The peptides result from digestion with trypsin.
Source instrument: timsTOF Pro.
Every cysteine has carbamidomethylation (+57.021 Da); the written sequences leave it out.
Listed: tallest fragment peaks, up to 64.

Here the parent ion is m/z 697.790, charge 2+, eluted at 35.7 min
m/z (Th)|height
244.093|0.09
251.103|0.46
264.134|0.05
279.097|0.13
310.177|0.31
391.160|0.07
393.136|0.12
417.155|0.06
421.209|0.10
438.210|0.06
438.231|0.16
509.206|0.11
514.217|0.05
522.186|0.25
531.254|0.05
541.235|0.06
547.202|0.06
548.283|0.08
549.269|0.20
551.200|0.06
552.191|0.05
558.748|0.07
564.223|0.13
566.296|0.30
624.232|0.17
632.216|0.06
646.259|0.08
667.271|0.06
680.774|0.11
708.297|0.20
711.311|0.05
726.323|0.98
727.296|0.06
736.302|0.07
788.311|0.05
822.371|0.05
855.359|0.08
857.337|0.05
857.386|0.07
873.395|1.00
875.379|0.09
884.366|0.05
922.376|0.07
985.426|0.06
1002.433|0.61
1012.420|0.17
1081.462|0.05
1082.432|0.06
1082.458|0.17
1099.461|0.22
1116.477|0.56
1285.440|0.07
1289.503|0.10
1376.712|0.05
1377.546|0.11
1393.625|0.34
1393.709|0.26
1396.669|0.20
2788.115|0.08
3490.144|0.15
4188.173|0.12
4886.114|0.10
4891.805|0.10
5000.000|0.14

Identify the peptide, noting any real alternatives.
DYNEFCQQYK
Confidence in the match: very strong

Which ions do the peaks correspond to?
310.177: y2
438.231: y3
566.296: y4
726.323: y5
873.395: y6
1002.433: y7
1116.477: y8
558.748: y8²⁺
279.097: b2
393.136: b3
522.186: b4
421.209: y3-NH3
548.283: y4-H2O
549.269: y4-NH3
985.426: y7-NH3
1099.461: y8-NH3
251.103: a2
244.093: internal NE
391.160: internal NEF
417.155: internal CQQ
564.223: internal FCQQ

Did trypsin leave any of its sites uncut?
Missed cleavages: none.

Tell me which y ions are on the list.
y2, y3, y4, y5, y6, y7 and y8.